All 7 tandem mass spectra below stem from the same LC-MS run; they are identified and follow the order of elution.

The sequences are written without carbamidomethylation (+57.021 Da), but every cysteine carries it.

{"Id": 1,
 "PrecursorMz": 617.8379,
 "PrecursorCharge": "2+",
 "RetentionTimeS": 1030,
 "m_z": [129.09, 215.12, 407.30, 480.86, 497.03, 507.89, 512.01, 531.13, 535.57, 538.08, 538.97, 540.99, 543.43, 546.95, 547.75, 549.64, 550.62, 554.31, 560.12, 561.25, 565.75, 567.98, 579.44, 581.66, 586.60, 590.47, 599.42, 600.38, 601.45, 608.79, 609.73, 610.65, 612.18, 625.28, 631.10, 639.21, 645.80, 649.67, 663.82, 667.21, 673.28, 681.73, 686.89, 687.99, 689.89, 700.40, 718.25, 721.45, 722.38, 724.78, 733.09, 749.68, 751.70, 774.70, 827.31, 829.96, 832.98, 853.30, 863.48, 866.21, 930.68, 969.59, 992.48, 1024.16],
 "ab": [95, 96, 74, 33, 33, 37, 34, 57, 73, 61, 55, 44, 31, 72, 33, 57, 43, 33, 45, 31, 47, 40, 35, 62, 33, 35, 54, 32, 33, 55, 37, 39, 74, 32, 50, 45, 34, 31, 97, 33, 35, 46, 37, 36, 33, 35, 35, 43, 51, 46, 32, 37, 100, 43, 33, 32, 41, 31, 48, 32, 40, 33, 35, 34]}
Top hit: EIENTIKPYK, 90%
Modified residues: none
Bond coverage: 5 of 9
Order taken from the database: E1-I2, T5-I6, P8-K10
Peak annotations: {"407.30": "y3", "535.57": "y4", "749.68": "y6", "863.48": "y7", "992.48": "y8", "497.03": "y8^2", "700.40": "b6", "215.12": "a2", "608.79": "precursor-H2O^2"}

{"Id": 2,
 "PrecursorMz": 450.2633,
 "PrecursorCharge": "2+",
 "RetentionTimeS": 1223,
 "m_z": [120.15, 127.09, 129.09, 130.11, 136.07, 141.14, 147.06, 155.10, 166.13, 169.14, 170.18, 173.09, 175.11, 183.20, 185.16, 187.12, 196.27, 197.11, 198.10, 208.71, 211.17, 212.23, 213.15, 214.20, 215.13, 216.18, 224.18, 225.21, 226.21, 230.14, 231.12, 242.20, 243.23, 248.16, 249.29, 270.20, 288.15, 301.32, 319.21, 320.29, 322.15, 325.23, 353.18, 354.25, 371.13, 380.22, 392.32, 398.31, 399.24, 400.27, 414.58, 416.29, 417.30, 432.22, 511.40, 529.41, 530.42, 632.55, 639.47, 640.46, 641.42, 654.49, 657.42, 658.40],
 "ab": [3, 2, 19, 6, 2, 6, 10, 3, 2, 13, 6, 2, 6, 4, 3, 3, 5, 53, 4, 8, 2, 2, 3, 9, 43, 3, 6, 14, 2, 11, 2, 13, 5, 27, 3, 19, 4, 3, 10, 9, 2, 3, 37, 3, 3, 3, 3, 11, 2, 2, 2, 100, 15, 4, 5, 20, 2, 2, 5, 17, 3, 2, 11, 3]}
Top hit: EIQIPATK, 99%
Modified residues: none
Bond coverage: 6 of 7
Order taken from the database: E1-I2
Peak annotations: {"147.06": "y1", "248.16": "y2", "319.21": "y3", "416.29": "y4", "529.41": "y5", "657.42": "y6", "371.13": "b3", "129.09": "y1-H2O", "230.14": "y2-H2O", "398.31": "y4-H2O", "511.40": "y5-H2O", "639.47": "y6-H2O", "640.46": "y6-NH3", "225.21": "b2-H2O", "353.18": "b3-H2O", "215.13": "a2", "417.30": "y4 13C", "530.42": "y5 13C", "641.42": "y6-NH3 13C", "658.40": "y6 13C"}

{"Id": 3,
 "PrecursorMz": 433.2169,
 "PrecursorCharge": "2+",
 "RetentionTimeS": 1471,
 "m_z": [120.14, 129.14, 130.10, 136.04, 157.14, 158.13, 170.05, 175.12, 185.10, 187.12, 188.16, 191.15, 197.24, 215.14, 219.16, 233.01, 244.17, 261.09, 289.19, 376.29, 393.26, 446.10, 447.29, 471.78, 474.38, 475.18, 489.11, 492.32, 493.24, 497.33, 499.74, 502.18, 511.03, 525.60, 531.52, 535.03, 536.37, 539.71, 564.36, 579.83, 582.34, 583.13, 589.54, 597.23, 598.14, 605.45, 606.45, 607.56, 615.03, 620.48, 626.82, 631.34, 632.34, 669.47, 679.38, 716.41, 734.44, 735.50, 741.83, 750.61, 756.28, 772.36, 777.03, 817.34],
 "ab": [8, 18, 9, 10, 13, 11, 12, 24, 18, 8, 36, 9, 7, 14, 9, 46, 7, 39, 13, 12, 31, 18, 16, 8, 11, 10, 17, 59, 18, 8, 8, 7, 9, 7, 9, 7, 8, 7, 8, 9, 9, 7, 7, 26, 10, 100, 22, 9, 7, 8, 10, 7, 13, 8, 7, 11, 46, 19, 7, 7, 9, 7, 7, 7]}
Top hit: MEIVSMR, 99%
Modified residues: none
Bond coverage: 5 of 6
Order taken from the database: S5-M6
Peak annotations: {"175.12": "y1", "393.26": "y3", "492.32": "y4", "605.45": "y5", "734.44": "y6", "261.09": "b2", "157.14": "y1-H2O", "289.19": "y2-NH3", "716.41": "y6-H2O", "233.01": "a2", "493.24": "y4 13C", "606.45": "y5 13C", "735.50": "y6 13C"}

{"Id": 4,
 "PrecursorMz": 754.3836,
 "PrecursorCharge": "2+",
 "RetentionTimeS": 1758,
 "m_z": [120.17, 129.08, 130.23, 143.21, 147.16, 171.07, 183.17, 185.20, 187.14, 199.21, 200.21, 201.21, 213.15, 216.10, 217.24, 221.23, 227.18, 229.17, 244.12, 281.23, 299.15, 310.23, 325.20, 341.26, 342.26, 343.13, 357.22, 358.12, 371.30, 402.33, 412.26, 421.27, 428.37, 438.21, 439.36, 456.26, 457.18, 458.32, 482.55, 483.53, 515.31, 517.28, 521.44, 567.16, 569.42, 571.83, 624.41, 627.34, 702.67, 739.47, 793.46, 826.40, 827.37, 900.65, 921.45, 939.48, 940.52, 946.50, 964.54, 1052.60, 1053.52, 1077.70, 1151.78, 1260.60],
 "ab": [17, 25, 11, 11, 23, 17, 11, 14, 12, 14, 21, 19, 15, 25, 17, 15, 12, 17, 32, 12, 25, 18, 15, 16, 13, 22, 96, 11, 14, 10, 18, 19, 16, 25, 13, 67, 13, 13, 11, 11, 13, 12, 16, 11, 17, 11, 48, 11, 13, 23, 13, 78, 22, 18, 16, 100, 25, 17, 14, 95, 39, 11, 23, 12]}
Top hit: IDQVILSDGEQYK, 99%
Modified residues: none
Bond coverage: 9 of 12
Order taken from the database: I1-D2, G9-Q11
Peak annotations: {"147.16": "y1", "310.23": "y2", "624.41": "y5", "739.47": "y6", "826.40": "y7", "939.48": "y8", "1052.60": "y9", "1151.78": "y10", "229.17": "b2", "357.22": "b3", "456.26": "b4", "569.42": "b5", "129.08": "y1-H2O", "421.27": "y3-NH3", "921.45": "y8-H2O", "428.37": "a4", "438.21": "y3 or b4-H2O", "358.12": "b3 13C", "457.18": "b4 13C", "827.37": "y7 13C", "940.52": "y8 13C", "1053.52": "y9 13C"}

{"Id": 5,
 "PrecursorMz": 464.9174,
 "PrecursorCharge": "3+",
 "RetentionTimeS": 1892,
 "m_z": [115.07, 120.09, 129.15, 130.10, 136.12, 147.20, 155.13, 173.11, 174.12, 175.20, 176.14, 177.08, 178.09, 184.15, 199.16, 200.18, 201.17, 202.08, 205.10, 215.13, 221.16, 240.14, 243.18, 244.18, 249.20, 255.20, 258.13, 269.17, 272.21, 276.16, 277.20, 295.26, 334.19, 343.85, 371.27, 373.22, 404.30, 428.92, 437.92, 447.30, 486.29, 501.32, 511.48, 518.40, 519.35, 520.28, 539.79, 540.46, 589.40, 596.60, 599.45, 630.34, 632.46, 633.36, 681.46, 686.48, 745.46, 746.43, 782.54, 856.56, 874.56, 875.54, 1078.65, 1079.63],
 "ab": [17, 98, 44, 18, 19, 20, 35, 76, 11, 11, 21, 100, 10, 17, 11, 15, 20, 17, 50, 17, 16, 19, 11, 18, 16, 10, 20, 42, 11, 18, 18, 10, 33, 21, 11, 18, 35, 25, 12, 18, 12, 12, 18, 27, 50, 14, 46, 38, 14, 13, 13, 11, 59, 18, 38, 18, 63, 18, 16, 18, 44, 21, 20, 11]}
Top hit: GGSIGFELLDKEK, 99%
Modified residues: none
Bond coverage: 9 of 12
Order taken from the database: F6-E7, L9-D10
Peak annotations: {"147.20": "y1", "276.16": "y2", "404.30": "y3", "632.46": "y5", "745.46": "y6", "373.22": "y6^2", "511.48": "y8^2", "1078.65": "y9", "539.79": "y9^2", "596.60": "y10^2", "115.07": "b2", "129.15": "y1-H2O", "184.15": "b3-H2O", "630.34": "b7-H2O", "486.29": "b10-H2O^2", "428.92": "b9-H2O^2 or y7-H2O^2", "437.92": "y7^2 or b9^2", "501.32": "y4-H2O or b6-H2O", "519.35": "y4 or b6", "856.56": "b9-H2O or y7-H2O", "874.56": "y7 or b9", "120.09": "Imm-F", "633.36": "y5 13C", "746.43": "y6 13C", "1079.63": "y9 13C"}

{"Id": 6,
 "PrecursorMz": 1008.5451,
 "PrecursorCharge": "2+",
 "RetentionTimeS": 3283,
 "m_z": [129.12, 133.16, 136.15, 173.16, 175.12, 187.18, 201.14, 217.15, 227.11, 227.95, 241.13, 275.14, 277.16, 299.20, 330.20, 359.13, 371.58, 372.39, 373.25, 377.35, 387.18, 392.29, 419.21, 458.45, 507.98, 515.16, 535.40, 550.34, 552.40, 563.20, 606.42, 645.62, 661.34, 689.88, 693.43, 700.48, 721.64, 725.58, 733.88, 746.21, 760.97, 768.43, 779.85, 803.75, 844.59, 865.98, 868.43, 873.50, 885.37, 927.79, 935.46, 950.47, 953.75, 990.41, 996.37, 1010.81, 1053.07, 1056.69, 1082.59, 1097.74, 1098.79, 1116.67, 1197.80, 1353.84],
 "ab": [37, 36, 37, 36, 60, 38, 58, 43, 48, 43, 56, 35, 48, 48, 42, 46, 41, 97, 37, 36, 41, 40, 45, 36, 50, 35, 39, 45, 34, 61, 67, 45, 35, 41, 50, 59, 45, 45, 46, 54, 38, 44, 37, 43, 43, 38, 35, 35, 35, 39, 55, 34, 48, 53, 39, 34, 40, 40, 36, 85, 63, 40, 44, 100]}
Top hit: YDLSAITSIVFSLPHPQK, 98%
Modified residues: none
Bond coverage: 6 of 17
Order taken from the database: Y1-L3, S4-A5, T7-L13, P14-H15, Q17-K18
Peak annotations: {"275.14": "y2", "372.39": "y3", "606.42": "y5", "1353.84": "y12", "392.29": "b3", "550.34": "b5"}

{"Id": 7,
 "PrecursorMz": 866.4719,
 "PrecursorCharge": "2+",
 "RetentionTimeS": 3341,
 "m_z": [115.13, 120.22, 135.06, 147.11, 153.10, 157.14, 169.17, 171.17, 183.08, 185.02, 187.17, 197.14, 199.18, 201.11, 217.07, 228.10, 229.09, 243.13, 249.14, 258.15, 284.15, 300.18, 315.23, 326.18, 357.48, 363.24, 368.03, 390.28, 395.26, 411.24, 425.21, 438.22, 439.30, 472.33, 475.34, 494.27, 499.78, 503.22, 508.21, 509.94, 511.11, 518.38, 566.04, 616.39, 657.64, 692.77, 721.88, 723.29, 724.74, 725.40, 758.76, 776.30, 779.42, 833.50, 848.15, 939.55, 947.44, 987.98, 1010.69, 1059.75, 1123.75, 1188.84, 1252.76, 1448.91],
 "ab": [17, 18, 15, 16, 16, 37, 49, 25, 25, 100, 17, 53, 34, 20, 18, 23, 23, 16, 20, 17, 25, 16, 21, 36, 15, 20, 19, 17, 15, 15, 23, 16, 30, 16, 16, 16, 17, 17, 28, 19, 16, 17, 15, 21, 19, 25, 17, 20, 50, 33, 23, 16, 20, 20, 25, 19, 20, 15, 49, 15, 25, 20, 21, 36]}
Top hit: AIVPVEIACYLLNEK, 99%
Modified residues: only the fixed ones
Bond coverage: 11 of 14
Order taken from the database: A1-I2, P4-V5, N13-E14
Peak annotations: {"147.11": "y1", "390.28": "y3", "503.22": "y4", "616.39": "y5", "779.42": "y6", "939.55": "y7", "1010.69": "y8", "1123.75": "y9", "1252.76": "y10", "1448.91": "y12", "185.02": "b2", "284.15": "b3", "363.24": "b4-H2O", "157.14": "a2"}

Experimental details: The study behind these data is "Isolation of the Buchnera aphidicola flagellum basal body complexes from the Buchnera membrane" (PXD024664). Material from Buchnera aphidicola str. APS (Acyrthosiphon pisum) was analysed. Tests a procedure to isolate flagellum basal body complexes from the membrane of the aphid endosymbiont Buchnera aphidicola. Samples were taken at five successive purification steps (lysate, pH 10, first spin, third spin, final pellet) and analysed by proteomics to follow the enrichment of flagellum-related proteins. The peptides result from digestion with trypsin. The spectra were recorded on Orbitrap Fusion. Fragment m/z values are accurate only to about 0.5.